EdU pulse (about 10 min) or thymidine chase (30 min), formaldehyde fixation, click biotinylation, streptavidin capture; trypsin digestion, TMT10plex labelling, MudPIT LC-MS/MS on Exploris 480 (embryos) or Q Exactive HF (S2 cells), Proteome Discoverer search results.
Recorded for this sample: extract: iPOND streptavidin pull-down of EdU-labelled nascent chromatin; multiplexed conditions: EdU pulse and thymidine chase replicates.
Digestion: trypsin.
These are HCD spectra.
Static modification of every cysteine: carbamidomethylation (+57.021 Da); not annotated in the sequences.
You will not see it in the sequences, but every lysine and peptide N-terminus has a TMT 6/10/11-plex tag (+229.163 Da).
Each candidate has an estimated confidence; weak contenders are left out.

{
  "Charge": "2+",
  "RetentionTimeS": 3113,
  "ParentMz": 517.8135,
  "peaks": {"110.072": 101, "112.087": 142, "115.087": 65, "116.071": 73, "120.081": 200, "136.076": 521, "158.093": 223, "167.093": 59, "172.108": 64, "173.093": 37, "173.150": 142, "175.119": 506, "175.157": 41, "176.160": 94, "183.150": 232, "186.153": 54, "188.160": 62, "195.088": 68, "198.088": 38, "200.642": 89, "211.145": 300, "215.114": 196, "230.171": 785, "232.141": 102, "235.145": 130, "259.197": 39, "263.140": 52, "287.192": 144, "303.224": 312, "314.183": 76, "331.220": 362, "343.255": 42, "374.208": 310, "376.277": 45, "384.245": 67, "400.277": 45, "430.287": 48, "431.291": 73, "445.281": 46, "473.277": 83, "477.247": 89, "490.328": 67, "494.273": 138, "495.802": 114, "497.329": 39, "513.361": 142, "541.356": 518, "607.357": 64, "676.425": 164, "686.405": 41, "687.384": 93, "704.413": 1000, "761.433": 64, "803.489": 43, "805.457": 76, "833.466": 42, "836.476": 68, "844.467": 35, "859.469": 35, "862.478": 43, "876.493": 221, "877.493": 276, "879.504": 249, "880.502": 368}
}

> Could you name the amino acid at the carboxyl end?
It is arginine (R).

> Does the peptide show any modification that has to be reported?
No modification to report.

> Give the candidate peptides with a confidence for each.
TPIYVGR
Posterior probability: 0.99
Other candidates: nothing close

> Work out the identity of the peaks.
112.09 (immonium R-NH3); 136.08 (immonium Y); 158.09 (y1-NH3); 175.12 (y1); 183.15 (internal-PI-CO); 211.15 (internal-PI); 215.11 (y2-NH3); 230.17 (intact tag); 232.14 (y2); 235.15 (internal-YV-CO); 263.14 (internal-YV); 303.22 (a1); 314.18 (y3-NH3); 331.22 (b1); 374.21 (internal-PIY); 400.28 (a2); 473.28 (internal-PIYV); 477.25 (y4-NH3); 494.27 (y4); 513.36 (a3); 541.36 (b3); 607.36 (y5); 676.43 (a4); 686.41 (b4-H2O); 687.38 (y6-NH3); 704.41 (b4); 803.49 (b5)

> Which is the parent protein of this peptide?
IP19903p (CG3884-RB, C6SV36), residues 39 to 45 (not unique: other genes encoding it, 1).

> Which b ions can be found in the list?
b1, b3, b4 and b5.